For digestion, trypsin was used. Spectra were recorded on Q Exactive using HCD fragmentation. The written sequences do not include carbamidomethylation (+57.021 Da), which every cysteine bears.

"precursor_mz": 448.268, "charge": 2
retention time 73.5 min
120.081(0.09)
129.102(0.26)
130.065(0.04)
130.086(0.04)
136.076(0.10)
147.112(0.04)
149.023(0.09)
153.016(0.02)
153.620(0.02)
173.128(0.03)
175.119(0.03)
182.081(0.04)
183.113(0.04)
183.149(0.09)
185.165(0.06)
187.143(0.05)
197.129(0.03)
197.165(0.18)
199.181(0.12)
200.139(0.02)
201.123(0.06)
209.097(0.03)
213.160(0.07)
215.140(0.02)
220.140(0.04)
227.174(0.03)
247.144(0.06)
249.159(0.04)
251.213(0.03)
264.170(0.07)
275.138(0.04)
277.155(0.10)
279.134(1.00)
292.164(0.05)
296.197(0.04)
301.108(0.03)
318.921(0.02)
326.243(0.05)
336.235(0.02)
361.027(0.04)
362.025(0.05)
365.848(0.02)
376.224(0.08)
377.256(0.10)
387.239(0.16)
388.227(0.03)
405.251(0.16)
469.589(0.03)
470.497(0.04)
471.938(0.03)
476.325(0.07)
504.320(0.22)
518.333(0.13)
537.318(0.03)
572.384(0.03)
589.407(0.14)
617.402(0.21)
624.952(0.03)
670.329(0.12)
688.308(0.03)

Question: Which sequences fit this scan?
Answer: KYIVIPY
Confidence in the match: very likely
Could also be: nothing close

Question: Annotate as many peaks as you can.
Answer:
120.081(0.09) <unknown>
129.102(0.26) <unknown>
130.065(0.04) <unknown>
130.086(0.04) <unknown>
136.076(0.10) <imm(Y)>
147.112(0.04) <unknown>
149.023(0.09) <unknown>
153.016(0.02) <unknown>
153.620(0.02) <unknown>
173.128(0.03) <unknown>
175.119(0.03) <unknown>
182.081(0.04) <y1+>
183.113(0.04) <unknown>
183.149(0.09) <unknown>
185.165(0.06) <internal IV-CO>
187.143(0.05) <unknown>
197.129(0.03) <unknown>
197.165(0.18) <unknown>
199.181(0.12) <unknown>
200.139(0.02) <unknown>
201.123(0.06) <unknown>
209.097(0.03) <unknown>
213.160(0.07) <internal IV>
215.140(0.02) <unknown>
220.140(0.04) <unknown>
227.174(0.03) <unknown>
247.144(0.06) <unknown>
249.159(0.04) <internal YI-CO>
251.213(0.03) <unknown>
264.170(0.07) <a2+>
275.138(0.04) <b2-NH3+>
277.155(0.10) <internal YI>
279.134(1.00) <y2+>
292.164(0.05) <b2+>
296.197(0.04) <unknown>
301.108(0.03) <unknown>
318.921(0.02) <unknown>
326.243(0.05) <internal IVI>
336.235(0.02) <unknown>
361.027(0.04) <unknown>
362.025(0.05) <unknown>
365.848(0.02) <unknown>
376.224(0.08) <internal YIV>
377.256(0.10) <a3+>
387.239(0.16) <b3-H2O+>
388.227(0.03) <b3-NH3+>
405.251(0.16) <b3+>
469.589(0.03) <unknown>
470.497(0.04) <unknown>
471.938(0.03) <unknown>
476.325(0.07) <a4+>
504.320(0.22) <b4+>
518.333(0.13) <unknown>
537.318(0.03) <unknown>
572.384(0.03) <unknown>
589.407(0.14) <a5+>
617.402(0.21) <b5+>
624.952(0.03) <unknown>
670.329(0.12) <unknown>
688.308(0.03) <unknown>

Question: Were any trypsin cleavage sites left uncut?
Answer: After K1; 1 in total.

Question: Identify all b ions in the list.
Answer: b2, b3, b4 and b5.